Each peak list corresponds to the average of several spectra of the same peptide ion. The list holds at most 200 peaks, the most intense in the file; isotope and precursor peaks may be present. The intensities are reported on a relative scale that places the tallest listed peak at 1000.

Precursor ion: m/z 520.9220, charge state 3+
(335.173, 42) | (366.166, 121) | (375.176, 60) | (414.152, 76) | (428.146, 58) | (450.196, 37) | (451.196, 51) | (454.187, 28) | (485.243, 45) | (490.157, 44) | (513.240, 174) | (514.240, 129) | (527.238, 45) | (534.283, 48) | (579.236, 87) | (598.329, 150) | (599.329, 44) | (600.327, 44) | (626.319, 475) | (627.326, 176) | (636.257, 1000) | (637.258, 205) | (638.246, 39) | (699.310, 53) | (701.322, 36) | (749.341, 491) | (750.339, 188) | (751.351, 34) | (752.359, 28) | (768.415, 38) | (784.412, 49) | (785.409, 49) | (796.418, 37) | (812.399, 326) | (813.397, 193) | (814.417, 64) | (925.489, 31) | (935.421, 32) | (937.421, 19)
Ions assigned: y3 335.17, b3 366.17, y7^2 375.18, y4 450.20, a4 485.24, b4 513.24, y5 579.24, a5 598.33, a5 iso1 599.33, b5 626.32, b5 iso1 627.33, y6 636.26, y6 iso1 637.26, y7 749.34, y7 iso1 750.34, y7 iso2 751.35, y7 iso3 752.36, a6 784.41, a6 iso1 785.41, b6 812.40, b6 iso1 813.40, b7 925.49, y8 935.42
Candidate: IHDFLWLGEDGMK (confidence 0.99)
Monoisotopic mass: 1559.7442 Da
Residues whose order the peaks leave open: I1-D3, G11-K13

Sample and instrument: Sampled organism(s): Zea mays. Which fragmentation method? CID.